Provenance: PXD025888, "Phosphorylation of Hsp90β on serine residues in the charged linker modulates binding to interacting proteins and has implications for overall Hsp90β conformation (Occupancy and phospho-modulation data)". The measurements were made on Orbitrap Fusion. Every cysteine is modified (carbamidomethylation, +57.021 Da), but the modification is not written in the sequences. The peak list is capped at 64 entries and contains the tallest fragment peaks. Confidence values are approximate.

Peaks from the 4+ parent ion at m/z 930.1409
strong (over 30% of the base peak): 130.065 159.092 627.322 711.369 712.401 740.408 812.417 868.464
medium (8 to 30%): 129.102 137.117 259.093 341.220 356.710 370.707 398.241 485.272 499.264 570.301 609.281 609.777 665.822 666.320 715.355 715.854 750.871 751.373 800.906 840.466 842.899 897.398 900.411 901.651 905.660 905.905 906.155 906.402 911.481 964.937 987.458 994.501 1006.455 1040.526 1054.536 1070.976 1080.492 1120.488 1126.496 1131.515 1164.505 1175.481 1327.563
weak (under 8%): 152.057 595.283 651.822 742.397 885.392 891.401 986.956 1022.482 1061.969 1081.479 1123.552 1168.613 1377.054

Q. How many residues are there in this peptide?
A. The peptide has 32 residues.

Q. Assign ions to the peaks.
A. 129.102 [y1-H2O] | 159.092 [imm. W] | 259.093 [internal-EE] | 341.220 [y3] | 370.707 [b8 2+] | 398.241 [y4] | 485.272 [y5] | 499.264 [b5] | 570.301 [b6] | 627.322 [b7] | 711.369 [y7] | 740.408 [b8] | 812.417 [y8] | 840.466 [a9] | 842.899 [y15 2+] | 868.464 [b9] | 891.401 [y16-H2O 2+] | 900.411 [y16 2+] | 911.481 [y9] | 964.937 [y17 2+] | 1006.455 [y18-H3PO4 2+] | 1040.526 [y10] | 1054.536 [b10] | 1070.976 [y19-H3PO4 2+] | 1168.613 [y11] | 1175.481 [y20-H2O 2+]

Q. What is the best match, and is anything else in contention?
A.
1. AREAAAGIQWS(ph)EEET(ph)EDEEEEKEVTPESGPPK: 0.99

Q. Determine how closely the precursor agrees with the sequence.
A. theoretical_mz=930.1396; error=+1.4 ppm.

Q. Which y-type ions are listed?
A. y3, y4, y5, y7, y8, y9, y10, y11, y15, y16 and y17.